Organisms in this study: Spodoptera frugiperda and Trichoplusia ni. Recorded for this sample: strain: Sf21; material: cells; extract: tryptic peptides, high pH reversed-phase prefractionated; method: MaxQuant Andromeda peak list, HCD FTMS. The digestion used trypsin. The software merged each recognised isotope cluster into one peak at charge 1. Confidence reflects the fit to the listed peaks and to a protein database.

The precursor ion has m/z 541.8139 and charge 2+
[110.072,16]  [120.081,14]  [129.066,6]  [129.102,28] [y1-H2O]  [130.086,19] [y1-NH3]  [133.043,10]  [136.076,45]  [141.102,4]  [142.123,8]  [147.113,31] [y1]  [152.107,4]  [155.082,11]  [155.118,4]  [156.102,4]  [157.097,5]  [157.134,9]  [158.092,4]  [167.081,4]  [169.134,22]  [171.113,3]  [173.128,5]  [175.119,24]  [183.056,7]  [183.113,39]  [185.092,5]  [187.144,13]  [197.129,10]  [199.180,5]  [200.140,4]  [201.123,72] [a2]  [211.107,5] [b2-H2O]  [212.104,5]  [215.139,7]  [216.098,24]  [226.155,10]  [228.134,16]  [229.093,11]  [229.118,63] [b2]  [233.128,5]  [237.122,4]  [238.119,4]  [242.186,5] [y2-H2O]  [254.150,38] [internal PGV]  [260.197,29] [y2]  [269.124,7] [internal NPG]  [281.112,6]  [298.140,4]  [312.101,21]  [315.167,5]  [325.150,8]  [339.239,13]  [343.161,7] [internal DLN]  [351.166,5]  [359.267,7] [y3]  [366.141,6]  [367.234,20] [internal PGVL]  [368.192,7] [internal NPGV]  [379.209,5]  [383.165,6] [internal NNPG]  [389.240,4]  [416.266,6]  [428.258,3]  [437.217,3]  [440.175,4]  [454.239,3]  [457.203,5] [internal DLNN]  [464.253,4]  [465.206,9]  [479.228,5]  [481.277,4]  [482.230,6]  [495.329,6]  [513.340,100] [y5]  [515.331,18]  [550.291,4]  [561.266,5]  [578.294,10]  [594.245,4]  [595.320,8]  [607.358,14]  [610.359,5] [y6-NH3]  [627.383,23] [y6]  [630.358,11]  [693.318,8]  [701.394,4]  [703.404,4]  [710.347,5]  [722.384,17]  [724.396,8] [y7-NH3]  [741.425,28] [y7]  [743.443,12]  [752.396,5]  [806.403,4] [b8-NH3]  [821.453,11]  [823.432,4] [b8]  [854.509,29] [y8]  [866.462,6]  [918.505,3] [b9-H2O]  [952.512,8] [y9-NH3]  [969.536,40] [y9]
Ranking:
- IDLNNPGVLK | 0.99
Modifications: none
Theoretical neutral mass: 1081.6132 Da
Share of listed intensity explained: 48%
Protein match: Uncharacterized protein LOC118263821 (LOC118263821, A0A9R0CWT0)
Protein positions: 140-149
Neutral mass: 1081.613 Da
Order taken from the database: P6-G7